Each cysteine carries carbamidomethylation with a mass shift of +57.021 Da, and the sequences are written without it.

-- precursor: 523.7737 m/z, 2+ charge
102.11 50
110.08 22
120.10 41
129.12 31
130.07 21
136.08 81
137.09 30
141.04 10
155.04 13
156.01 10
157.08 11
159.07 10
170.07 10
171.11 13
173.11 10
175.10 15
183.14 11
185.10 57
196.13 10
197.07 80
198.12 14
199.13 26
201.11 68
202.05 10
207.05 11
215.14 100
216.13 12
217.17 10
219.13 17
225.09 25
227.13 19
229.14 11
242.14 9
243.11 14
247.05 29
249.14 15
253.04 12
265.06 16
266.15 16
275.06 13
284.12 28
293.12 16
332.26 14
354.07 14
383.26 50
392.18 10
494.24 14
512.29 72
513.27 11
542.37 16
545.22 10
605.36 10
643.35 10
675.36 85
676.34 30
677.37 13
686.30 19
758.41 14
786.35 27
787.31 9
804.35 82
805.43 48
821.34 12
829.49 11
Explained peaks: 102.11 [a1] | 136.08 [Imm-Y] | 185.10 [y1] | 215.14 [a2] | 225.09 [b2-H2O] | 243.11 [b2] | 266.15 [y2-H2O] | 284.12 [y2] | 354.07 [b3-H2O] | 383.26 [y3] | 494.24 [y4-H2O] | 512.29 [y4] | 513.27 [y4 M+1] | 675.36 [y5] | 676.34 [y5 M+1] | 786.35 [y6-H2O] | 787.31 [y6-H2O M+1] | 804.35 [y6] | 805.43 [y6 M+1]
Putative peptide: EIEYEVVR(+10.01) (0.99)
PTMs: a heavy SILAC label on R8
Molecular formula: C40[13C]6H73N7[15N]4O16
Calculated mass: 1045.5319 Da
Backbone bonds with an ion: 6 of 7
Measured neutral mass: 1045.533 Da

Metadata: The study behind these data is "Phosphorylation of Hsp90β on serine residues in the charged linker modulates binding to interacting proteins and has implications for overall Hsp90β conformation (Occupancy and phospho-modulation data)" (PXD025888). organism=Homo sapiens. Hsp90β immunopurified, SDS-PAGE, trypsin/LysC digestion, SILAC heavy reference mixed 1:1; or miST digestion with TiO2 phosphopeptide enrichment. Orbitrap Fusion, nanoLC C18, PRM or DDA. Data acquired on Orbitrap Fusion. Fragment m/z values are accurate only to about 0.5.